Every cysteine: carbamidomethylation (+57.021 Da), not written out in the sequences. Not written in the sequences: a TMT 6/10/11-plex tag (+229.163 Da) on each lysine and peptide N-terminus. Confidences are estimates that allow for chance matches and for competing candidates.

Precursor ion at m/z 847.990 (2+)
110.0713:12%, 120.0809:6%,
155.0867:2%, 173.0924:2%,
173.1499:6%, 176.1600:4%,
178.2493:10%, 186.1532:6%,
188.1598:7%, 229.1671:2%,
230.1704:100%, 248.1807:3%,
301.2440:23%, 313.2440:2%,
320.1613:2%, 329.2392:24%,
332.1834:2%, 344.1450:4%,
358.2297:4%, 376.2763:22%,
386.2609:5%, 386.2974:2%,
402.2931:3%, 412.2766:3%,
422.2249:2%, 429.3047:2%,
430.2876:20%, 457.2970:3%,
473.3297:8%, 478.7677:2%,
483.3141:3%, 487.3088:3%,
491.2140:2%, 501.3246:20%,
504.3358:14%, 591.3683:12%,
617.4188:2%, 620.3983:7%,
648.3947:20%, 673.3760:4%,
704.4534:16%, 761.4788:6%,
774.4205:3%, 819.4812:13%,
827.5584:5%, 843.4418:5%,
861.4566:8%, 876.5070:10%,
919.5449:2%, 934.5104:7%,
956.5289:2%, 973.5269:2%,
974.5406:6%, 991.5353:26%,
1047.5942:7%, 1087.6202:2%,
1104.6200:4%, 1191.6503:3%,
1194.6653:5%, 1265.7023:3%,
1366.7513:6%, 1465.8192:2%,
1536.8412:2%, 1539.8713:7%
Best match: VTAFLDDLSQK
Confidence: very high, 99%
Molecular formula: C71[13C]8H129N15[15N]2O23 | Calculated mass: 1693.9656 Da | Backbone bonds with an ion: 10 of 10 | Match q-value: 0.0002 | Source protein: Neurolysin, mitochondrial (NLN, Q9BYT8) | Position in protein: 315-325
Fragment annotation:
* 376.28 = y1
* 504.34 = y2
* 591.37 = y3
* 704.45 = y4
* 819.48 = y5
* 934.51 = y6
* 1047.59 = y7
* 1194.67 = y8
* 1265.70 = y9
* 1366.75 = y10
* 329.24 = b1
* 430.29 = b2
* 501.32 = b3
* 648.39 = b4
* 761.48 = b5
* 876.51 = b6
* 991.54 = b7
* 1104.62 = b8
* 1191.65 = b9
* 487.31 = y2-NH3
* 412.28 = b2-H2O
* 483.31 = b3-H2O
* 973.53 = b7-H2O
* 301.24 = a1
* 402.29 = a2
* 473.33 = a3
* 620.40 = a4
* 173.09 = int. TA
* 320.16 = int. TAF
* 344.15 = int. LDD
* 491.21 = int. FLDD
* 120.08 = Imm-F
* 230.17 = tag ion

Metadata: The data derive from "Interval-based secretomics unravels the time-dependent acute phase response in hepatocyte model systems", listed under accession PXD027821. The sample was sourced from Homo sapiens. Experimental condition: material: secretome (cell culture supernatant). Digest: trypsin. Mass spectrometer: Q Exactive.